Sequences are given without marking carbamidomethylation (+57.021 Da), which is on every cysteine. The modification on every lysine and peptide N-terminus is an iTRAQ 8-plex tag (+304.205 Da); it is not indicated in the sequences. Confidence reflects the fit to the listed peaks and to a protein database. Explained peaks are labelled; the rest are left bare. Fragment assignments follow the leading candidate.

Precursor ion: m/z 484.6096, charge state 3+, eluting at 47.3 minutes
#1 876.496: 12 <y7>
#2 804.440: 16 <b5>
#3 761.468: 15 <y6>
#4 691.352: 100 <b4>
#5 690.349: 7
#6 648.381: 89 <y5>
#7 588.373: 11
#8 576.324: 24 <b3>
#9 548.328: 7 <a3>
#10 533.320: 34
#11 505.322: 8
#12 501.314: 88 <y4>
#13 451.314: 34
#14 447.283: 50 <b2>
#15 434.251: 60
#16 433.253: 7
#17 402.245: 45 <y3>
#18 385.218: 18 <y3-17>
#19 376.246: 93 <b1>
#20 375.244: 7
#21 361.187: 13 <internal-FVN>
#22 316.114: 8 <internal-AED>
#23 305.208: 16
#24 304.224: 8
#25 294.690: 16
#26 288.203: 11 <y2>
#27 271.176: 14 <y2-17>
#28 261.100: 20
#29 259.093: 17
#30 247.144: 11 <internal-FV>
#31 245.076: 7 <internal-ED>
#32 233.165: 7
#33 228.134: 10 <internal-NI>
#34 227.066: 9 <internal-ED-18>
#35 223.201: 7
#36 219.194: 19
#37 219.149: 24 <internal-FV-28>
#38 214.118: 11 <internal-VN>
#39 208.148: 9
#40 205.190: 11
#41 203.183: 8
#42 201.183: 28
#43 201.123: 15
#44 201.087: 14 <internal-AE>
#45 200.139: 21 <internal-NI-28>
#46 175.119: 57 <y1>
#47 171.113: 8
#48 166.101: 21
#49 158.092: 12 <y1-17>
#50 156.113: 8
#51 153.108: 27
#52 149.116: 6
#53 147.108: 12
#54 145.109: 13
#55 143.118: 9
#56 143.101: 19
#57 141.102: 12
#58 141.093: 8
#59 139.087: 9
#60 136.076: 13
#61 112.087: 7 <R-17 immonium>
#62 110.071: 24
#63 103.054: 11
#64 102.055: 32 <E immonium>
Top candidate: AAEDLFVNIR (99%)
Chemical formula: C58[13C]7H106N17[15N]O19 | Intensity explained: 60% | Bonds covered: 9 of 9 | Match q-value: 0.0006 | Order not shown by the fragments: none

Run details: For digestion, trypsin was used. Acquisition instrument: Q Exactive.